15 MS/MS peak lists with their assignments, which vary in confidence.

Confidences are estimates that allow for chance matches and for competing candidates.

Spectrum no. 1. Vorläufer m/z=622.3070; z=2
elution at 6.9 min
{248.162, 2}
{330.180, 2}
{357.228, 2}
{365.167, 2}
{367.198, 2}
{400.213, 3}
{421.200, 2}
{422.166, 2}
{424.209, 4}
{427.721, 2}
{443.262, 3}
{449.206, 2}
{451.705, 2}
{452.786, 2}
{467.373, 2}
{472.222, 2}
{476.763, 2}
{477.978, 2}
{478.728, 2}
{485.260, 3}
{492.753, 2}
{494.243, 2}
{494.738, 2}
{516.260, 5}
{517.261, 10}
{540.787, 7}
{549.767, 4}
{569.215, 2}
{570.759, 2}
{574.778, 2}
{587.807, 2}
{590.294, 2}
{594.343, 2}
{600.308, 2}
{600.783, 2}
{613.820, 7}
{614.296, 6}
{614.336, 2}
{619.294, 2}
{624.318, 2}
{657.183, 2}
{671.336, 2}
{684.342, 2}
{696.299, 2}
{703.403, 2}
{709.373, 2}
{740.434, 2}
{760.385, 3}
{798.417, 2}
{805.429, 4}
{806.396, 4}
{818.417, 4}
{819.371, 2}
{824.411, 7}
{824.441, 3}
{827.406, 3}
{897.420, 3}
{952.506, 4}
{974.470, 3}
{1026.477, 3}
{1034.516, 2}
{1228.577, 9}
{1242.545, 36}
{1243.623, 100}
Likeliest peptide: YGAKDDRYGAK
P(correct): 90%
Modifications: none | Backbone bonds with an ion: 3 of 10
Fragment annotation:
594.343: y5
709.373: y6
1026.477: b9
421.200: y4-17

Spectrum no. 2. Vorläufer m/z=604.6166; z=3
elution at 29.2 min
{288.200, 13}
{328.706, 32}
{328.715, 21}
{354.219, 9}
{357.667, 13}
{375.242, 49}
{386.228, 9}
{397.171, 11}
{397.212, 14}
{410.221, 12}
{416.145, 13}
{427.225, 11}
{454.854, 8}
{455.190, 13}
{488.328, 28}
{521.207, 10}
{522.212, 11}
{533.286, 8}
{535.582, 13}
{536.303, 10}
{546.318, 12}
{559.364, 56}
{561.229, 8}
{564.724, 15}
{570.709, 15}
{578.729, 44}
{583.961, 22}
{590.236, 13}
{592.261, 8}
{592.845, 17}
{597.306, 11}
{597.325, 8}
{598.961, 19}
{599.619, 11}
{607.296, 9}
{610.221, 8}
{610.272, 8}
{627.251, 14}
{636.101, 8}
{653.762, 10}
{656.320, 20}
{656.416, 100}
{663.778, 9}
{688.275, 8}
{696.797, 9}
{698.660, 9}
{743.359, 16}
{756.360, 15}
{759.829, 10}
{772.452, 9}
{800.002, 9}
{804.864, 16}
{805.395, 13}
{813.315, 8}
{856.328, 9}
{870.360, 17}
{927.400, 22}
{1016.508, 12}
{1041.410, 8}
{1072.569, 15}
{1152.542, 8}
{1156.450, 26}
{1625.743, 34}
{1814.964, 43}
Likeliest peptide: SVDNHGMEGNDPALSIR
P(correct): 90%
Modifications: none | Backbone bonds with an ion: 9 of 16
Fragment annotation:
288.200: y2
375.242: y3
488.328: y4
559.364: y5
656.416: y6
328.706: y6(2+)
386.228: y7(2+)
1625.743: y15
610.272: b6
870.360: b8
1041.410: b10
521.207: b10(2+)
1156.450: b11
578.729: b11(2+)
627.251: b12(2+)
804.864: y15-17(2+)
592.261: b6-18
455.190: b9-18(2+)
653.762: b13-18(2+)
397.212: int DPAL
416.145: int EGND

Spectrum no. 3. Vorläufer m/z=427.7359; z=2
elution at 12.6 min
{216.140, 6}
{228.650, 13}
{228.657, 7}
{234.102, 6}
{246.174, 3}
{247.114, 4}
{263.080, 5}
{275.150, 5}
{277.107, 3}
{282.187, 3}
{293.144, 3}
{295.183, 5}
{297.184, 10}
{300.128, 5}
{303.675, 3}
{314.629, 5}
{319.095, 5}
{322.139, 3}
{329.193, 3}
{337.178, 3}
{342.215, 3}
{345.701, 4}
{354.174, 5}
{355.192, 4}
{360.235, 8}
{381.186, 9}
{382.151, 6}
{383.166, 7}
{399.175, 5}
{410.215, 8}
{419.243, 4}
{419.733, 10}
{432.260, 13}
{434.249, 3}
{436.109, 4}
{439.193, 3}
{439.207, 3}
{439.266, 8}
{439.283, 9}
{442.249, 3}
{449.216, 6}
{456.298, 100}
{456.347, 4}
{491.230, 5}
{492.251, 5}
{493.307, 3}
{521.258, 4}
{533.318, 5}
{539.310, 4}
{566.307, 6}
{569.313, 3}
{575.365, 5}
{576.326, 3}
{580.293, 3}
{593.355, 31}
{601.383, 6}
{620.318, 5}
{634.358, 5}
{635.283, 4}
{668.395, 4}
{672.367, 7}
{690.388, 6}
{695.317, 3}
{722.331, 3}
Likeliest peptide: unknown

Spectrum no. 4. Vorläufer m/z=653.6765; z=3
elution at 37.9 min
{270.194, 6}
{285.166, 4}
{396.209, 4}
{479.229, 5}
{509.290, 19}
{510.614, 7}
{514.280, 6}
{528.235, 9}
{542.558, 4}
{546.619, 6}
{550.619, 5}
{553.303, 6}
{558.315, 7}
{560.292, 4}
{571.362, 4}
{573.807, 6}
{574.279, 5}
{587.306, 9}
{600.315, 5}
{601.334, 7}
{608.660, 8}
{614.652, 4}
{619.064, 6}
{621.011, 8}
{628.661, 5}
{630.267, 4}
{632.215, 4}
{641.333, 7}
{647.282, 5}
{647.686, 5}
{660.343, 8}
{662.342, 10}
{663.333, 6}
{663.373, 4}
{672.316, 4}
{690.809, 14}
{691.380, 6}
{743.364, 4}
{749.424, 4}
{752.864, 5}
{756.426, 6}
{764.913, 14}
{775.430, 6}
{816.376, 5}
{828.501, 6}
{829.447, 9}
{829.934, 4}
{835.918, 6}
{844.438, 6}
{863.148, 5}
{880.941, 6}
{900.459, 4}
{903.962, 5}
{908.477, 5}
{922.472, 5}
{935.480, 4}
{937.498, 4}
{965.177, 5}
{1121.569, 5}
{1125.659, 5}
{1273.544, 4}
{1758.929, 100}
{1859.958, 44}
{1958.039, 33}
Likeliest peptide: VTTEFNHINKLDLVC[Carbamidomethyl]R
P(correct): 90%
Modifications: carbamidomethylation on C15 | Backbone bonds with an ion: 8 of 15
Fragment annotation:
662.342: y5
775.430: y6
509.290: y8(2+)
691.380: y11(2+)
764.913: y12(2+)
829.447: y13(2+)
1758.929: y14
1859.958: y15
647.686: precursor-18(3+)

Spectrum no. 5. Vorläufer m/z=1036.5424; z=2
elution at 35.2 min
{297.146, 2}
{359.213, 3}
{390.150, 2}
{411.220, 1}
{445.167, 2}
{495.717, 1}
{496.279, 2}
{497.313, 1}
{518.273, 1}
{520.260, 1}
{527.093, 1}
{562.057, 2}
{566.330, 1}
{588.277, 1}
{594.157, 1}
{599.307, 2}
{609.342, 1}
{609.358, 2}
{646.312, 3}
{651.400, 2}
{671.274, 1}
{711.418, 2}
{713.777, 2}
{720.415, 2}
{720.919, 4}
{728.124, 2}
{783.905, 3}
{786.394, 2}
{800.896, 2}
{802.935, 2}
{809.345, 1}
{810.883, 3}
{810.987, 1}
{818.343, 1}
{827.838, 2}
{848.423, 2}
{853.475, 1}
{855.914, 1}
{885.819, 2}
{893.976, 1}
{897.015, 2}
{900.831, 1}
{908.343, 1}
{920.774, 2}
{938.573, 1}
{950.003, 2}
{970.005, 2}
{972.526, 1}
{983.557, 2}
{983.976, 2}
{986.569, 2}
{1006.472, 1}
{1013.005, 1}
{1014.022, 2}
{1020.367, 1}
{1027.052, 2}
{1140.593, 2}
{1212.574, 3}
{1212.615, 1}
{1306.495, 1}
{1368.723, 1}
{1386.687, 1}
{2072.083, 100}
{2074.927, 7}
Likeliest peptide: EGVKYGAGIGPGVYDIHSPR
P(correct): 60%
Alternative assignments: other (40%)
Fragment annotation:
609.342: y5
1140.593: y10
599.307: y11(2+)
893.976: y17(2+)
848.423: b17-18(2+)

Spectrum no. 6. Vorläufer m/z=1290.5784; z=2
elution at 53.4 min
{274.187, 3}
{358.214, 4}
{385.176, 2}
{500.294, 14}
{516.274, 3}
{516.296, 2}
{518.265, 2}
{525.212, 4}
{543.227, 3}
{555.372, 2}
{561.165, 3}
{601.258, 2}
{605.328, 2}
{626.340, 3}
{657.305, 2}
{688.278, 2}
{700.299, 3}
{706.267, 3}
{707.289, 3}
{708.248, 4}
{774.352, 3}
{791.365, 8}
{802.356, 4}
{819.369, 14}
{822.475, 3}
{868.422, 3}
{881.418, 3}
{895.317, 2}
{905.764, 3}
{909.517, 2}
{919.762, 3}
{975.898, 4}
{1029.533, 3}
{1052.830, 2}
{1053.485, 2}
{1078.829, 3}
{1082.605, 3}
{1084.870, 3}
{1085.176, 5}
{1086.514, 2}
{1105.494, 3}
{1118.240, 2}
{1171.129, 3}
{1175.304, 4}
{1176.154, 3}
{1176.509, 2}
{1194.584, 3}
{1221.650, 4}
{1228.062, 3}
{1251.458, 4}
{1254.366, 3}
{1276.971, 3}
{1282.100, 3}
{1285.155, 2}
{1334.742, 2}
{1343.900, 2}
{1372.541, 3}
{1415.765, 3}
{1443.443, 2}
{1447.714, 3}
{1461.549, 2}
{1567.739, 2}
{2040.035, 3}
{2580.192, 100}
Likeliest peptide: YYDTYLPFVLEAC[Carbamidomethyl]NDESPEVR
P(correct): 60%
Alternative assignments: other (40%)
Fragment annotation:
274.187: y2
500.294: y4
1176.509: y10
881.418: y15(2+)
706.267: b5
819.369: b6
525.212: b4-18
688.278: b5-18
791.365: a6
1282.100: precursor-17(2+)
2580.192: precursor

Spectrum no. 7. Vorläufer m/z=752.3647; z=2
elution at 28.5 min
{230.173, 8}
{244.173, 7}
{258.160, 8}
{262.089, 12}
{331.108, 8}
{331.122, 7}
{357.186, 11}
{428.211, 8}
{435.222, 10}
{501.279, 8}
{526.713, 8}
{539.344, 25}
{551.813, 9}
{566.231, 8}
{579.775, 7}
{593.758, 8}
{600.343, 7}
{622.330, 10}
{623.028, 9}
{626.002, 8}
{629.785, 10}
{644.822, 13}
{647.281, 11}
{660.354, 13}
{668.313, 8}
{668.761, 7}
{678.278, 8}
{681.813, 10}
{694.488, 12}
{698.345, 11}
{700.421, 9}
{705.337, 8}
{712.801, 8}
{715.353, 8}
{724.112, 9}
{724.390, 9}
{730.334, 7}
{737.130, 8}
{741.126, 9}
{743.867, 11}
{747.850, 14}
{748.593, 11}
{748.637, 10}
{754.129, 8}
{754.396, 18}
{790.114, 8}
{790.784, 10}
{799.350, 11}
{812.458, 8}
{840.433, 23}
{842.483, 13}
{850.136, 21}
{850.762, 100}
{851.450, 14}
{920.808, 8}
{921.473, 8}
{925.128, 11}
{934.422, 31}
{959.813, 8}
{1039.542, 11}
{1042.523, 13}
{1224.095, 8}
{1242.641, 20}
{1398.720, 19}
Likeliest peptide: C[Carbamidomethyl]TSITTGEDGPIPR
P(correct): 60%
Alternative assignments: other (40%)
Fragment annotation:
840.433: y8
1042.523: y10
1242.641: y12
262.089: b2
331.108: b3-18

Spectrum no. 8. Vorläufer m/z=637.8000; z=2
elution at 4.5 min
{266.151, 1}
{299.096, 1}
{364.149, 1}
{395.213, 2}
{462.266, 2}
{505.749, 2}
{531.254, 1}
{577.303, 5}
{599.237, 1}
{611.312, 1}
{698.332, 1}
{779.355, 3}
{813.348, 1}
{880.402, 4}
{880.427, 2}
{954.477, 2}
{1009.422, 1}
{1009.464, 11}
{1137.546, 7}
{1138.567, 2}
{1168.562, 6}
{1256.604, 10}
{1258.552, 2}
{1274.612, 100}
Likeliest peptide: HKETSDDISSR
P(correct): 90%
Modifications: none | Backbone bonds with an ion: 5 of 10
Fragment annotation:
462.266: y4
577.303: y5
779.355: y7
880.402: y8
1137.546: y10
813.348: b7
1274.612: precursor

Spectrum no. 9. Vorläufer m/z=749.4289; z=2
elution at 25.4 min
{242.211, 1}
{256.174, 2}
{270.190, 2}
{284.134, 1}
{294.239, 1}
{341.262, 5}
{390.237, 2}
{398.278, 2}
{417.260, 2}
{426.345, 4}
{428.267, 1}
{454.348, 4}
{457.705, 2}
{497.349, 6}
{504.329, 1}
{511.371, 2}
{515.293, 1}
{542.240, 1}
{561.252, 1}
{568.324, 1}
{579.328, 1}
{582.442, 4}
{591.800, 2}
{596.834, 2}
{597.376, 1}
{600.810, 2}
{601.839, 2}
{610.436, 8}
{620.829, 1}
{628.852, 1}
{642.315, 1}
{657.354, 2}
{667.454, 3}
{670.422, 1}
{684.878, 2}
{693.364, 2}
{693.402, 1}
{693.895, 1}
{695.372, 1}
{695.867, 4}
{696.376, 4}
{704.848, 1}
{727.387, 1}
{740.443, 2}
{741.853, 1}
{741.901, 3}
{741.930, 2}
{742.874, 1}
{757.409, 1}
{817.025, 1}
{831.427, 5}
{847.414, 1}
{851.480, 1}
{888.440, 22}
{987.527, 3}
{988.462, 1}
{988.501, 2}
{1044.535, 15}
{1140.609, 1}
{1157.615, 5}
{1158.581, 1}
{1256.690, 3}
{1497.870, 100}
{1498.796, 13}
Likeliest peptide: IKVIGVGGGGSNAVNR
P(correct): 90%
Modifications: none | Backbone bonds with an ion: 6 of 15
Fragment annotation:
831.427: y9
888.440: y10
1044.535: y12
1157.615: y13
1256.690: y14
628.852: y14(2+)
341.262: b3
454.348: b4
511.371: b5
610.436: b6
667.454: b7
1140.609: y13-17
582.442: a6
740.443: precursor-18(2+)
1497.870: precursor
398.278: int KVIG

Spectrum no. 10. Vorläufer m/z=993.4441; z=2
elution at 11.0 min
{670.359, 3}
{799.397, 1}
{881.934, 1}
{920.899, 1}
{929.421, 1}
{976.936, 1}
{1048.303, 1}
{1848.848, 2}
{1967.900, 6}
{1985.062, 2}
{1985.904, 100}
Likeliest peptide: HSSYSC[Carbamidomethyl]QVTHEGHTVEK
P(correct): 60%
Alternative assignments: other (40%)
Fragment annotation:
670.359: y6
799.397: y7
1848.848: y16

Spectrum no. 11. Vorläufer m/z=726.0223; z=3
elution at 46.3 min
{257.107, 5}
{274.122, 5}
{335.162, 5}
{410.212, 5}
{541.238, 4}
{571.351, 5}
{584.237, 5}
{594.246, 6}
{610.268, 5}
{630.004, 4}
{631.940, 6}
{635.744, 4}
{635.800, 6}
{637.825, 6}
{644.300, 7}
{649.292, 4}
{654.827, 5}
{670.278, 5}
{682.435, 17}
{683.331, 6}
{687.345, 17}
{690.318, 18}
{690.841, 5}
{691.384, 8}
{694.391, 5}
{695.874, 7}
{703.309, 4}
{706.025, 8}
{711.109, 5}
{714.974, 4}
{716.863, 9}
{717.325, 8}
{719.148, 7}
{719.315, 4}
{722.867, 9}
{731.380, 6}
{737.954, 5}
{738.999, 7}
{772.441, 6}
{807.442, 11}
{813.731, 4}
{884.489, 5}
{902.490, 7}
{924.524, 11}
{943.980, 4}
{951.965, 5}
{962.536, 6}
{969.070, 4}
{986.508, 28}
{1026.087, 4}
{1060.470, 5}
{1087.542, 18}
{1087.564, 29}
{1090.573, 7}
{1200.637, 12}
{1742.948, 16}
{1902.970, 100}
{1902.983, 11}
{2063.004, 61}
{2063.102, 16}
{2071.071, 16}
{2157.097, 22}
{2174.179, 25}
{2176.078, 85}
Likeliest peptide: IC[Carbamidomethyl]C[Carbamidomethyl]EAEKVFNQDLFFKK
P(correct): 90%
Modifications: carbamidomethylation on C2 and carbamidomethylation on C3 | Backbone bonds with an ion: 6 of 16
Fragment annotation:
682.435: y5
807.442: y13(2+)
1742.948: y14
1902.970: y15
951.965: y15(2+)
2063.004: y16
274.122: b2
690.318: b11(2+)
2176.078: precursor

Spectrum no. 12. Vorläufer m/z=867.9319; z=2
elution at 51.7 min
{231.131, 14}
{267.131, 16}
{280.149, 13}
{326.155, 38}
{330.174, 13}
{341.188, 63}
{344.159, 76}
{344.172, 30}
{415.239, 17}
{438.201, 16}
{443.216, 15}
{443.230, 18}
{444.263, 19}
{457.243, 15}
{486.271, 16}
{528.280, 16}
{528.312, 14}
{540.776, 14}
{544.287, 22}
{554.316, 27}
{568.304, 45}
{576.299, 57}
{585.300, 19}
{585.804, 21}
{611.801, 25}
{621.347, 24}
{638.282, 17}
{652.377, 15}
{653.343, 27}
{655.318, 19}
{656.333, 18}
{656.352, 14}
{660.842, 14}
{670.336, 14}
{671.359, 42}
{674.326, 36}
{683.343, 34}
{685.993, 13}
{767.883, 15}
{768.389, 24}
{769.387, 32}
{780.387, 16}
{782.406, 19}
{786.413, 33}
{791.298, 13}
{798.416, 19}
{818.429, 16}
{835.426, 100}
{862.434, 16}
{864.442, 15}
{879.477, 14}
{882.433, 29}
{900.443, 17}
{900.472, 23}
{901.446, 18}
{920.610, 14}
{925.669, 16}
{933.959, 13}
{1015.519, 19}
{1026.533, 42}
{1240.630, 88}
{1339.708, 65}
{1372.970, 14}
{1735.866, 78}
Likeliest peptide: NASAVTELNPTAAVETF
P(correct): 90%
Modifications: none | Backbone bonds with an ion: 8 of 16 | Protein match: 1-aminocyclopropane-1-carboxylate oxidase 2 (ACO2, Q41931) | Protein's organism: Arabidopsis thaliana
Fragment annotation:
267.131: y2
835.426: y8
344.159: b4
443.230: b5
544.287: b6
786.413: b8
900.443: b9
1240.630: b13
1339.708: b14
326.155: b4-18
655.318: b7-18
768.389: b8-18
769.387: b8-17
882.433: b9-18
901.446: b9 isotope

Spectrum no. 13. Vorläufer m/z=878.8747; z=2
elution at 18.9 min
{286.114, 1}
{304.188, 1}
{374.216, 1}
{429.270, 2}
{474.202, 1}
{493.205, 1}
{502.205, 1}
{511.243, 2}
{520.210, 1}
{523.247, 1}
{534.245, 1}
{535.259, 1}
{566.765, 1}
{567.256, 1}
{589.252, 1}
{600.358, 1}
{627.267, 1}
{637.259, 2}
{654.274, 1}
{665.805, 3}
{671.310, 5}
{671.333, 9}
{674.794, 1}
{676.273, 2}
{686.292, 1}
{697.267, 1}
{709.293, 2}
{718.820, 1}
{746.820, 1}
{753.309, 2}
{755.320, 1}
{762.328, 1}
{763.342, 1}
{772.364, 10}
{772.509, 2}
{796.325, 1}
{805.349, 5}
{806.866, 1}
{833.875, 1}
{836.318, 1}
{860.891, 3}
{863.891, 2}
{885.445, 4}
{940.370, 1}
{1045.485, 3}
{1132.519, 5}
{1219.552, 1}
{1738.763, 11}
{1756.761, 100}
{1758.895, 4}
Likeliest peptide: FSSSESSC[Carbamidomethyl]LTHC[Carbamidomethyl]AQR
P(correct): 99%
Modifications: carbamidomethylation on C8 and carbamidomethylation on C12 | Backbone bonds with an ion: 10 of 14
Fragment annotation:
374.216: y3
534.245: y4
671.310: y5
772.364: y6
885.445: y7
1045.485: y8
523.247: y8(2+)
1132.519: y9
566.765: y9(2+)
1219.552: y10
674.794: y11(2+)
805.349: y14(2+)
654.274: y5-17
755.320: y6-17
665.805: y11-18(2+)
709.293: y12-18(2+)
753.309: y13-17(2+)
796.325: y14-18(2+)
520.210: b5-18
1756.761: precursor

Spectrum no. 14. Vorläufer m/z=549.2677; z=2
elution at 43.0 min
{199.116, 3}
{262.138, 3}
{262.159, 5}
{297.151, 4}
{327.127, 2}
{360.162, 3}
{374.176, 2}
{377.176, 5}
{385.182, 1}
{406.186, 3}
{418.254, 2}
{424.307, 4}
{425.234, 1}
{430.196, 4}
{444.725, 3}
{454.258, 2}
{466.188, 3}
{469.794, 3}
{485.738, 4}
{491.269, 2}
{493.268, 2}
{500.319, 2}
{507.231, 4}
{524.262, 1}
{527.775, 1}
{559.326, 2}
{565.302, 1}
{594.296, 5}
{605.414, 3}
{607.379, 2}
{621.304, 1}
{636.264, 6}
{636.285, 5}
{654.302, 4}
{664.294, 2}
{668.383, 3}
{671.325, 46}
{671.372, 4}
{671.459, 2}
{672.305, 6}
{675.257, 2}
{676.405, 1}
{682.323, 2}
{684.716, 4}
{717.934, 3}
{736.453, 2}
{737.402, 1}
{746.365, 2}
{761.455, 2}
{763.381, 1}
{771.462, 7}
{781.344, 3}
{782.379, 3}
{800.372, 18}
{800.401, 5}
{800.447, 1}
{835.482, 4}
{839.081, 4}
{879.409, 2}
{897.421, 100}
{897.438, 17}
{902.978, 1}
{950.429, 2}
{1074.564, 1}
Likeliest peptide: SLPEFFDSR
P(correct): 85%
Alternative assignments: other (15%)
Modifications: none | Backbone bonds with an ion: 4 of 8 | Protein match: SWI/SNF complex subunit SWI3B (SWI3B, Q84JG2) | Protein's organism: Arabidopsis thaliana
Fragment annotation:
377.176: y3
671.325: y5
800.372: y6
897.421: y7
879.409: y7-18
636.264: int PEFFD

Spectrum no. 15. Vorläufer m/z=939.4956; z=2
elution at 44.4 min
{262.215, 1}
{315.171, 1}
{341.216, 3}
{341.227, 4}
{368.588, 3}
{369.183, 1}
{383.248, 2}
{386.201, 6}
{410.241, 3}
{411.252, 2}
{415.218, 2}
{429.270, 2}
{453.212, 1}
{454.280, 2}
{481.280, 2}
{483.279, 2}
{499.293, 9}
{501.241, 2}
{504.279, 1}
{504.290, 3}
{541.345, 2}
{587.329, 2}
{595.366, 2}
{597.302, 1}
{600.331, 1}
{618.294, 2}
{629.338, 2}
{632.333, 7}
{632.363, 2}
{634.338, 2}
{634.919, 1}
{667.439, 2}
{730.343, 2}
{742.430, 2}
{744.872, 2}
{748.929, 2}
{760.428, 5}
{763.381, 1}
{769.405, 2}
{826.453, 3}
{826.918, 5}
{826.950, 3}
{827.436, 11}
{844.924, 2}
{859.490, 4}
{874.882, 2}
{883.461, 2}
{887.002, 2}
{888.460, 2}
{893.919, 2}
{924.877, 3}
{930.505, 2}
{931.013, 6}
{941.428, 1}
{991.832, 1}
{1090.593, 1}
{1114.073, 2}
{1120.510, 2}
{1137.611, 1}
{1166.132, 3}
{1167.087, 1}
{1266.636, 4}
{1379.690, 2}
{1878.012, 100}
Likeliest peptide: LINSAIEDYVKQEDLK
P(correct): 90%
Modifications: none | Backbone bonds with an ion: 8 of 15
Fragment annotation:
504.279: y4
632.333: y5
760.428: y6
859.490: y7
1137.611: y9
1266.636: y10
1379.690: y11
769.405: y13(2+)
341.216: b3
499.293: b5
742.430: y6-18
410.241: b4-18
481.280: b5-18
930.505: precursor-18(2+)
1878.012: precursor

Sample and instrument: The sample was prepared from Arabidopsis thaliana. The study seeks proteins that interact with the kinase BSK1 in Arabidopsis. Sample details: material: seedlings; time: 10 days; extract: anti-GFP immunoprecipitation. The digesting enzyme was trypsin. Instrument and fragmentation method: timsTOF Pro, CID.